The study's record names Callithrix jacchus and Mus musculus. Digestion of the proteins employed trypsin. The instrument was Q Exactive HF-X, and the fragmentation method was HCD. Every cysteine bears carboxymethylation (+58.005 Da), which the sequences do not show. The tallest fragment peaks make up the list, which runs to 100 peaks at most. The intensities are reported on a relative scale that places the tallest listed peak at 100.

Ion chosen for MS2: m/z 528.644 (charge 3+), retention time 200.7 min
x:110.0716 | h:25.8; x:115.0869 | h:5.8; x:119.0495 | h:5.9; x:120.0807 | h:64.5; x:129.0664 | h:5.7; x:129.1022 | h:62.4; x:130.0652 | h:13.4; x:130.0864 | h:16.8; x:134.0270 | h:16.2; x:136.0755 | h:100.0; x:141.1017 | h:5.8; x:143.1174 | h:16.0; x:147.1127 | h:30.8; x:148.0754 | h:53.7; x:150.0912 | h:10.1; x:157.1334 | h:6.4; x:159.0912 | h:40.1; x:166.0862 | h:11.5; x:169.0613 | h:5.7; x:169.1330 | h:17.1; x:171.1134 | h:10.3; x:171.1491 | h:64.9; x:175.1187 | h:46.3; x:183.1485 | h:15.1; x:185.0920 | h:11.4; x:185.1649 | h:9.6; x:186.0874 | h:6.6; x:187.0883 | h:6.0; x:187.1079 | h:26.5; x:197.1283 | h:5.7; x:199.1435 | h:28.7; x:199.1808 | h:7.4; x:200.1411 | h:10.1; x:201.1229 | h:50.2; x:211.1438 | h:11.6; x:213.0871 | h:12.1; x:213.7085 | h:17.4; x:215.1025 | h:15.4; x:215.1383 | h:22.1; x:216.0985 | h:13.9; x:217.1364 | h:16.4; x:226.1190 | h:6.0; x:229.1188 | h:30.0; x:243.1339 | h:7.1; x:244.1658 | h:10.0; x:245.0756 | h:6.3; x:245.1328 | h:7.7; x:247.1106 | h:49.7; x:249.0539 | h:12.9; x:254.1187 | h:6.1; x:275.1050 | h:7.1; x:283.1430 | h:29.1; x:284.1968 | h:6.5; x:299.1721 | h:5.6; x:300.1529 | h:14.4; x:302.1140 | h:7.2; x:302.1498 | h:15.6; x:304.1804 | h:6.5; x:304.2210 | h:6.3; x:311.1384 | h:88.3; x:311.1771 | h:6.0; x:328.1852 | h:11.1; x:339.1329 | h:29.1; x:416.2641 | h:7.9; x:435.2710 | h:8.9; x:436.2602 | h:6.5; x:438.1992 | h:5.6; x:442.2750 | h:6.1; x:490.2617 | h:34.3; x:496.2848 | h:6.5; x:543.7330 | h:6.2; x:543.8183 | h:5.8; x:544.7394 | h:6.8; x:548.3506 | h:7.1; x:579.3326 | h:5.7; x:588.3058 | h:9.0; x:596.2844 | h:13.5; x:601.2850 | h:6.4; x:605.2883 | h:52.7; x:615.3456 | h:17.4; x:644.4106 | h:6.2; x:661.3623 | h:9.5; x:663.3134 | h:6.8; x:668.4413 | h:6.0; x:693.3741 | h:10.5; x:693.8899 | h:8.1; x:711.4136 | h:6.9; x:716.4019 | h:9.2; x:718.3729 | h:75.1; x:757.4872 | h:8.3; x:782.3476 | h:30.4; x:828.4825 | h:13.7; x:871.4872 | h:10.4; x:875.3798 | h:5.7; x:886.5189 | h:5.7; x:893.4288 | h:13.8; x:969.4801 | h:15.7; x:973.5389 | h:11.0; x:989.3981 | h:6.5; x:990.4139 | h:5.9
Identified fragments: 175.12 -> y1 +R; 416.26 -> y4 +LAG; 588.31 -> y6 +GD; 716.40 -> y7 +K; 886.52 -> y9 +GL; 973.54 -> y10 +S; 543.82 -> y11++ +L; 579.33 -> y12++ +A; 199.14 -> b2 +VV; 171.15 -> a2
Best match: VVVEALSGLKGDLAGR (90%)
Formula: C69H122N20O22; Monoisotopic mass: 1582.9043 Da; Bond coverage: 9 of 15; Measured neutral mass: 1582.910 Da; Order not shown by the fragments: V3-E4, G8-L9, G11-D12, L13-G15